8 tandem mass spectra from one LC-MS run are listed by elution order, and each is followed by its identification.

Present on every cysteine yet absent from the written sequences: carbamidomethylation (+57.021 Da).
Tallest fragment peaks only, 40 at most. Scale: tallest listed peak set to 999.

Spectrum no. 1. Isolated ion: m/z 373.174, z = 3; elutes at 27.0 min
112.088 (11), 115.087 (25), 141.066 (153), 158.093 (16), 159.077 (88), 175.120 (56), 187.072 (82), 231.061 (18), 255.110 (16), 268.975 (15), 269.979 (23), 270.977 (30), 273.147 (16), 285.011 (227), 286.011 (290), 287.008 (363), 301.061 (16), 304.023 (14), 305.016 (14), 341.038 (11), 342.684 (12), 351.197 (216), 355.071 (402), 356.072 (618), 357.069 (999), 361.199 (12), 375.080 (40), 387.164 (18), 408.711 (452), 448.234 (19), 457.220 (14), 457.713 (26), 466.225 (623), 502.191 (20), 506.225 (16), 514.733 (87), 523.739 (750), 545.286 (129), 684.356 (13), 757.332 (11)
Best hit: ADDDRPSWR, firm
Backbone bonds with an ion: 8 of 8
Protein: Eukaryotic translation initiation factor 3 subunit A (EIF3A, Q14152)
What each peak is:
112.088 11 imm R-NH3
115.087 25 ?
141.066 153 ?
158.093 16 y1-NH3
159.077 88 a2
175.120 56 y1
187.072 82 b2
231.061 18 int(DD)
255.110 16 ?
268.975 15 ?
269.979 23 ?
270.977 30 ?
273.147 16 y4 2+
285.011 227 ?
286.011 290 ?
287.008 363 ?
301.061 16 ?
304.023 14 ?
305.016 14 ?
341.038 11 ?
342.684 12 y5-NH3 2+
351.197 216 y5 2+
355.071 402 ?
356.072 618 ?
357.069 999 ?
361.199 12 y2
375.080 40 ?
387.164 18 int(DDR)
408.711 452 y6 2+
448.234 19 y3
457.220 14 y7-H2O 2+
457.713 26 y7-NH3 2+
466.225 623 y7 2+
502.191 20 int(DDDR)
506.225 16 ?
514.733 87 y8-H2O 2+
523.739 750 y8 2+
545.286 129 y4
684.356 13 y5-NH3
757.332 11 ?

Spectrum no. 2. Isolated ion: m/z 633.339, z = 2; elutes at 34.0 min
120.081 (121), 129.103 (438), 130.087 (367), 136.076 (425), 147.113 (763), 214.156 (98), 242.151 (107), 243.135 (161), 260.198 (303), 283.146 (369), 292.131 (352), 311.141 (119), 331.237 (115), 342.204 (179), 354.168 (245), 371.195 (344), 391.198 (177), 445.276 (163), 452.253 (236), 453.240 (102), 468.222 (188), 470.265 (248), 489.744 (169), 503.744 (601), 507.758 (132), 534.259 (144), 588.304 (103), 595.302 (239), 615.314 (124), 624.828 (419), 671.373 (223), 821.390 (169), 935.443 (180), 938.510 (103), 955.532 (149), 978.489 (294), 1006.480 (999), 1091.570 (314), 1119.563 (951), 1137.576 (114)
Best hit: YFQRPENALK, firm
Backbone bonds with an ion: 6 of 9
Protein: Eukaryotic translation initiation factor 3 subunit A (EIF3A, Q14152)
What each peak is:
120.081 121 imm F
129.103 438 y1-H2O
130.087 367 y1-NH3
136.076 425 imm Y
147.113 763 y1
214.156 98 ?
242.151 107 ?
243.135 161 ?
260.198 303 y2
283.146 369 a2
292.131 352 ?
311.141 119 b2
331.237 115 y3
342.204 179 ?
354.168 245 ?
371.195 344 ?
391.198 177 ?
445.276 163 y4
452.253 236 ?
453.240 102 ?
468.222 188 b7 2+
470.265 248 ?
489.744 169 ?
503.744 601 b8 2+
507.758 132 ?
534.259 144 ?
588.304 103 ?
595.302 239 b4
615.314 124 ?
624.828 419 parent-NH3 2+
671.373 223 y6
821.390 169 b6
935.443 180 b7
938.510 103 y8-NH3
955.532 149 y8
978.489 294 a8
1006.480 999 b8
1091.570 314 a9
1119.563 951 b9
1137.576 114 ?

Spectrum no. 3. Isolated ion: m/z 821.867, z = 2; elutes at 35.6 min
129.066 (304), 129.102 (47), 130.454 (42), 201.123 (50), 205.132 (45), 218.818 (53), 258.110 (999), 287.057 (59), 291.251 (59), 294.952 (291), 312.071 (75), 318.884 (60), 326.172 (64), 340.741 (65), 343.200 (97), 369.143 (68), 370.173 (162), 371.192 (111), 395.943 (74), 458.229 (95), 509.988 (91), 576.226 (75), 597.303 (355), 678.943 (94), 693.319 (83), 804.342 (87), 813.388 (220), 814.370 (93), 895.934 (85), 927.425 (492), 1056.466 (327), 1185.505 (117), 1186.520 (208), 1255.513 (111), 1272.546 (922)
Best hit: GAEISEENSEGGLHVD, firm
Backbone bonds with an ion: 9 of 15
Protein: Eukaryotic translation initiation factor 3 subunit M (EIF3M, Q7L2H7)
What each peak is:
129.066 304 b2
129.102 47 ?
130.454 42 ?
201.123 50 int(IS)
205.132 45 ?
218.818 53 ?
258.110 999 b3
287.057 59 ?
291.251 59 ?
294.952 291 ?
312.071 75 ?
318.884 60 ?
326.172 64 ?
340.741 65 ?
343.200 97 a4
369.143 68 ?
370.173 162 y3
371.192 111 b4
395.943 74 ?
458.229 95 b5
509.988 91 ?
576.226 75 ?
597.303 355 y6
678.943 94 ?
693.319 83 y13 2+
804.342 87 ?
813.388 220 y8
814.370 93 ?
895.934 85 ?
927.425 492 y9
1056.466 327 y10
1185.505 117 y11
1186.520 208 ?
1255.513 111 y12-NH3
1272.546 922 y12

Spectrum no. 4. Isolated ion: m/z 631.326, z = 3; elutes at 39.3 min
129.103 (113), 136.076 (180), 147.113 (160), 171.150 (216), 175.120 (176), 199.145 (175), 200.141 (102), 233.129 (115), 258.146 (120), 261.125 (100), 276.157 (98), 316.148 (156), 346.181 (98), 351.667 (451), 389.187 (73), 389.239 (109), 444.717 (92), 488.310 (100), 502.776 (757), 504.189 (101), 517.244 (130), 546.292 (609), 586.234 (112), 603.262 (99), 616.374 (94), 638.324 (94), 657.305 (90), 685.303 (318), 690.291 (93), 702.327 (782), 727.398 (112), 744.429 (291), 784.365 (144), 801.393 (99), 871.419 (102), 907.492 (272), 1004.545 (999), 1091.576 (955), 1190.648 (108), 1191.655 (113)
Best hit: VVM(+15.99)GNNAVSPYQQVIEK, firm
Backbone bonds with an ion: 13 of 16
Protein: Eukaryotic translation initiation factor 3 subunit E (EIF3E, P60228)
What each peak is:
129.103 113 y1-H2O
136.076 180 imm Y
147.113 160 y1
171.150 216 a2
175.120 176 ?
199.145 175 b2
200.141 102 ?
233.129 115 int(PY-CO)
258.146 120 y2-H2O
261.125 100 int(PY)
276.157 98 y2
316.148 156 ?
346.181 98 b3
351.667 451 ?
389.187 73 ?
389.239 109 y3
444.717 92 ?
488.310 100 y4
502.776 757 y8 2+
504.189 101 ?
517.244 130 b5
546.292 609 y9 2+
586.234 112 ?
603.262 99 ?
616.374 94 y5
638.324 94 b7-CH4SO
657.305 90 ?
685.303 318 b7-NH3
690.291 93 ?
702.327 782 b7
727.398 112 y6-NH3
744.429 291 y6
784.365 144 b8-NH3
801.393 99 b8
871.419 102 ?
907.492 272 y7
1004.545 999 y8
1091.576 955 y9
1190.648 108 y10
1191.655 113 y10 isotope

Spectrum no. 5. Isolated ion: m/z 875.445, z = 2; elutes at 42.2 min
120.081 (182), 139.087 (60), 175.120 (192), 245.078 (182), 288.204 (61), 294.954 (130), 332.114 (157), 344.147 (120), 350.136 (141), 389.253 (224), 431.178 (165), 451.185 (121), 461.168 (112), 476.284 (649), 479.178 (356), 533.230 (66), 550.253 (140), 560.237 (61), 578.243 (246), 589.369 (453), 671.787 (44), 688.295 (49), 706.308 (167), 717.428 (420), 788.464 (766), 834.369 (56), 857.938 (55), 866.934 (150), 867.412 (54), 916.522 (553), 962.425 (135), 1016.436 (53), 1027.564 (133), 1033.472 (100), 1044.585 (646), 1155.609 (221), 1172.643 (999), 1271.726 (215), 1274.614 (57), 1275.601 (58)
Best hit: FSDEVQQQAQLSTIR, firm
Backbone bonds with an ion: 12 of 14
Protein: Eukaryotic translation initiation factor 3 subunit L (EIF3L, Q9Y262)
What each peak is:
120.081 182 imm F
139.087 60 ?
175.120 192 y1
245.078 182 int(DE)
288.204 61 y2
294.954 130 ?
332.114 157 ?
344.147 120 int(DEV)
350.136 141 b3
389.253 224 y3
431.178 165 int(SDEV)
451.185 121 a4
461.168 112 b4-H2O
476.284 649 y4
479.178 356 b4
533.230 66 ?
550.253 140 a5
560.237 61 b5-H2O
578.243 246 b5
589.369 453 y5
671.787 44 ?
688.295 49 b6-H2O
706.308 167 b6
717.428 420 y6
788.464 766 y7
834.369 56 b7
857.938 55 ?
866.934 150 parent-NH3 2+
867.412 54 ?
916.522 553 y8
962.425 135 b8
1016.436 53 b9-NH3
1027.564 133 y9-NH3
1033.472 100 b9
1044.585 646 y9
1155.609 221 y10-NH3
1172.643 999 y10
1271.726 215 y11
1274.614 57 b11
1275.601 58 ?

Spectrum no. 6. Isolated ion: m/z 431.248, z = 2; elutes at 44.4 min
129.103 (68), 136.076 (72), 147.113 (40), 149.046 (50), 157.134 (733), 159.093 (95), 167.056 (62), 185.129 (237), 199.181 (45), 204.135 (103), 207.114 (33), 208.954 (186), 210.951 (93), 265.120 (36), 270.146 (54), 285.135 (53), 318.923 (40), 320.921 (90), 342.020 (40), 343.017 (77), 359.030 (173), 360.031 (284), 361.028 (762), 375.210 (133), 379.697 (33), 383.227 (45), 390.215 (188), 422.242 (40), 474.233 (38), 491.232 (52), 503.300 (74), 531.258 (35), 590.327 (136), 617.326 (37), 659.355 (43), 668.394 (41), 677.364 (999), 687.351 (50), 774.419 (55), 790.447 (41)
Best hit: ALSSLWGK, firm
Backbone bonds with an ion: 7 of 7
Protein: Eukaryotic translation initiation factor 3 subunit E (EIF3E, P60228)
What each peak is:
129.103 68 y1-H2O
136.076 72 ?
147.113 40 y1
149.046 50 ?
157.134 733 a2
159.093 95 imm W
167.056 62 ?
185.129 237 b2
199.181 45 ?
204.135 103 y2
207.114 33 ?
208.954 186 ?
210.951 93 ?
265.120 36 ?
270.146 54 ?
285.135 53 ?
318.923 40 ?
320.921 90 ?
342.020 40 ?
343.017 77 ?
359.030 173 ?
360.031 284 ?
361.028 762 ?
375.210 133 ?
379.697 33 ?
383.227 45 ?
390.215 188 y3
422.242 40 parent-H2O 2+
474.233 38 int(SSLW)
491.232 52 ?
503.300 74 y4
531.258 35 ?
590.327 136 y5
617.326 37 ?
659.355 43 y6-H2O
668.394 41 ?
677.364 999 y6
687.351 50 ?
774.419 55 ?
790.447 41 y7

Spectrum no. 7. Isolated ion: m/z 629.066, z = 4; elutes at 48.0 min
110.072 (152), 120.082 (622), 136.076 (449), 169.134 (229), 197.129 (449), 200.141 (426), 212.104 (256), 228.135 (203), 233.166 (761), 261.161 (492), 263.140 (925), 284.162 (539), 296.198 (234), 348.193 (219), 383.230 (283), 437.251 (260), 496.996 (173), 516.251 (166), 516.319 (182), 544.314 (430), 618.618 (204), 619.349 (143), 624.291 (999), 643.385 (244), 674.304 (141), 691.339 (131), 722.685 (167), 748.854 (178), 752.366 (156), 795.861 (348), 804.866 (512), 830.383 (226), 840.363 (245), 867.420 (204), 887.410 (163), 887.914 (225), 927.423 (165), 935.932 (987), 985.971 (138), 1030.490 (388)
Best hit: FLSPVVPNYDNVHPNYHKEPF, firm
Backbone bonds with an ion: 10 of 20
Protein: Eukaryotic translation initiation factor 3 subunit L (EIF3L, Q9Y262)
What each peak is:
110.072 152 imm H
120.082 622 imm F
136.076 449 imm Y
169.134 229 int(PV-CO)
197.129 449 int(PV)
200.141 426 ?
212.104 256 int(PN)
228.135 203 ?
233.166 761 a2
261.161 492 b2
263.140 925 y2
284.162 539 int(SPV)
296.198 234 int(PVV)
348.193 219 b3
383.230 283 int(SPVV)
437.251 260 ?
496.996 173 ?
516.251 166 y8 2+
516.319 182 a5
544.314 430 b5
618.618 204 ?
619.349 143 ?
624.291 999 y15 3+
643.385 244 b6
674.304 141 ?
691.339 131 y11 2+
722.685 167 y18 3+
748.854 178 y12 2+
752.366 156 ?
795.861 348 ?
804.866 512 ?
830.383 226 y13 2+
840.363 245 ?
867.420 204 ?
887.410 163 y14 2+
887.914 225 y14 2+ isotope
927.423 165 y15-NH3 2+
935.932 987 y15 2+
985.971 138 ?
1030.490 388 ?

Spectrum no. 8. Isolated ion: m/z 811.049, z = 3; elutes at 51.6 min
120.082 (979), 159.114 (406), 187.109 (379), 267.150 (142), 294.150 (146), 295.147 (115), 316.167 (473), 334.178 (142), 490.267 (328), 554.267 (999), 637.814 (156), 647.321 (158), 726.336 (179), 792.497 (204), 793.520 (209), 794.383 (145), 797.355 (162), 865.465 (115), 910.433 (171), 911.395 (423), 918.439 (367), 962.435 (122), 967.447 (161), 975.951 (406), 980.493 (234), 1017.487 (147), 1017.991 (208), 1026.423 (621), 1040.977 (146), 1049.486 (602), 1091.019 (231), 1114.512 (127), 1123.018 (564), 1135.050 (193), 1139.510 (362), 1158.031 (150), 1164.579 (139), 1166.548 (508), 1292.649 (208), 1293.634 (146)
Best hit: VSFFDLRDPSQIDNNEPYM(+15.99)K, firm
Backbone bonds with an ion: 14 of 19
Protein: Eukaryotic translation initiation factor 3 subunit I (EIF3I, Q13347)
What each peak is:
120.082 979 imm F
159.114 406 a2
187.109 379 b2
267.150 142 int(FF-CO)
294.150 146 y2
295.147 115 int(FF)
316.167 473 b3-H2O
334.178 142 b3
490.267 328 y4-CH4SO
554.267 999 y4
637.814 156 b11-H2O 2+
647.321 158 ?
726.336 179 y12 2+
792.497 204 ?
793.520 209 ?
794.383 145 ?
797.355 162 y6
865.465 115 b7
910.433 171 ?
911.395 423 y7
918.439 367 y15 2+
962.435 122 ?
967.447 161 y16-NH3 2+
975.951 406 y16 2+
980.493 234 b8
1017.487 147 y17-CH4SO 2+
1017.991 208 y17-CH4SO 2+ isotope
1026.423 621 y8
1040.977 146 y17-NH3 2+
1049.486 602 y17 2+
1091.019 231 y18-CH4SO 2+
1114.512 127 y18-NH3 2+
1123.018 564 y18 2+
1135.050 193 ?
1139.510 362 y9
1158.031 150 y19-NH3 2+
1164.579 139 b10
1166.548 508 y19 2+
1292.649 208 b11
1293.634 146 ?

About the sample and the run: The sample comes from Homo sapiens. Spectra were acquired by HCD fragmentation.